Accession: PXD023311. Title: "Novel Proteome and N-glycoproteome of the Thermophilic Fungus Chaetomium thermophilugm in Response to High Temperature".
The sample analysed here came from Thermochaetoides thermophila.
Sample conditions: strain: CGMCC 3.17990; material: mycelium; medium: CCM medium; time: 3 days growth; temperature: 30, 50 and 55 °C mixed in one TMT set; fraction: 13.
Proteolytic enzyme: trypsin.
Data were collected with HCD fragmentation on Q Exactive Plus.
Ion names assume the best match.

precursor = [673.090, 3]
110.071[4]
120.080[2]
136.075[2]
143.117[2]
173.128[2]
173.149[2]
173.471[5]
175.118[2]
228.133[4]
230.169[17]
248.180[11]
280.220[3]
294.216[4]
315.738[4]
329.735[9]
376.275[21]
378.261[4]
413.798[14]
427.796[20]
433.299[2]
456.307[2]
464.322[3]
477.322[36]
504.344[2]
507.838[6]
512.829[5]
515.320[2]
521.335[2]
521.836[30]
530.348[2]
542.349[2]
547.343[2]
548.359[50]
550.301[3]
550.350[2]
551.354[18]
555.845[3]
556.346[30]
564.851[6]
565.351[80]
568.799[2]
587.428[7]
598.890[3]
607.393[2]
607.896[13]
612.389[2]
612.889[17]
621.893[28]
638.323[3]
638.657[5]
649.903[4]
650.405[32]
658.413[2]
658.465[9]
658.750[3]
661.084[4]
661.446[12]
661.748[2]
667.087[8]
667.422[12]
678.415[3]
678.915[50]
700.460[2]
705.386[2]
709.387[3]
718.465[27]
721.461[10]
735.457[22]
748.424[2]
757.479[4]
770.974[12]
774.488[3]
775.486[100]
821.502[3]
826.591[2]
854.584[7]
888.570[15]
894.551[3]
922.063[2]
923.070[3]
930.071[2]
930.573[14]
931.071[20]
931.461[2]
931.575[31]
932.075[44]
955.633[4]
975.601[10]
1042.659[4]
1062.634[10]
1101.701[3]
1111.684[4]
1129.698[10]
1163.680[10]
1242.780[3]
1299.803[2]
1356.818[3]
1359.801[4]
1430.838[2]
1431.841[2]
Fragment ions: y1 376.275, y2 477.322, y3 548.359, y4 661.446, y5 718.465, y6 775.486, y7 888.570, y8 975.601, y9 1062.634, y10 1163.680, y12 1359.801, y13 1430.838, b1 587.428, b1 2+ 294.216, b2 658.465, b2 2+ 329.735, b3 2+ 378.261, b4 854.584, b4 2+ 427.796, b5 955.633, b6 1042.659, b6 2+ 521.836, b7 1129.698, b7 2+ 565.351, b8 1242.780, b8 2+ 621.893, b9 1299.803, b9 2+ 650.405, b10 1356.818, b10 2+ 678.915, b11 2+ 735.457, b12 2+ 770.974, b13 2+ 821.502, y3-H2O 530.348, y5-H2O 700.460, y6-H2O 757.479, b6-H2O 2+ 512.829, b7-H2O 1111.684, b7-H2O 2+ 556.346, b8-H2O 2+ 612.889, a4 826.591, a7 1101.701, prec-H2O 3+ 667.087, int. IGG 228.133, intact tag 230.169, prec-H2O 3+ isotope 667.422, y13 isotope 1431.841
Putative peptide: (+229.16)-K(+229.16)APVTSSIGGLATK(+229.16), 99%
PTMs: a TMT 6/10/11-plex tag on the N-terminus, a TMT 6/10/11-plex tag on K1 and a TMT 6/10/11-plex tag on K14; Molecular formula: C82[13C]12H164N19[15N]3O25; Monoisotopic mass: 2016.2552 Da; Explained intensity: 72%; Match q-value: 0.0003; Protein match: non-specific serine/threonine protein kinase (CTHT_0073340, G0SHT9); Protein positions: 518-531; Neutral mass: 2016.248 Da; Stretches of unproven order: none